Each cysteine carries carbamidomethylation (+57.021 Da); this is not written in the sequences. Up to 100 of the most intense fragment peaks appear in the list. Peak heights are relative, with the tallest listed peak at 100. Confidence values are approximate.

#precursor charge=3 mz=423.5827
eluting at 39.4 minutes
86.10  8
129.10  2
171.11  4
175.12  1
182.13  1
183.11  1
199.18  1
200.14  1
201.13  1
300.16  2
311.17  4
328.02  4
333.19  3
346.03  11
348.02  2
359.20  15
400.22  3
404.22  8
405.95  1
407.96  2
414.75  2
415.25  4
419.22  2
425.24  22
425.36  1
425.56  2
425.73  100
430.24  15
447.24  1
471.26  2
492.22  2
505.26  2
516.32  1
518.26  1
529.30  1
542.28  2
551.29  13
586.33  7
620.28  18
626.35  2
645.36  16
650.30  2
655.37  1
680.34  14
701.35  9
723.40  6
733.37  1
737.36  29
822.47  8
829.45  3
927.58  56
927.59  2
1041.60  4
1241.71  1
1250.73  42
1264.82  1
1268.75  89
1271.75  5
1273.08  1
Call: QVLVKDGVAPSR (highly likely, 90%)
Mods: none | Error: +1.1 ppm | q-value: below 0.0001 | Stretches of unproven order: Q1-V2, L3-V4, P10-S11
Peak annotations: 86.10 [imm L/I], 175.12 [y1], 200.14 [a2], 359.20 [y3], 430.24 [y4], 529.30 [y5], 586.33 [y6], 701.35 [y7], 723.40 [b7-NH3], 822.47 [b8-NH3], 829.45 [y8], 1041.60 [y10]

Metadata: Material from Pseudomonas fluorescens was analysed. Recorded for this sample: material: cells; medium: BHI broth; time: 24 h growth; extract: whole-cell lysate, tryptic digest. Proteolysis was carried out with trypsin. Instrument of acquisition: TripleTOF 6600.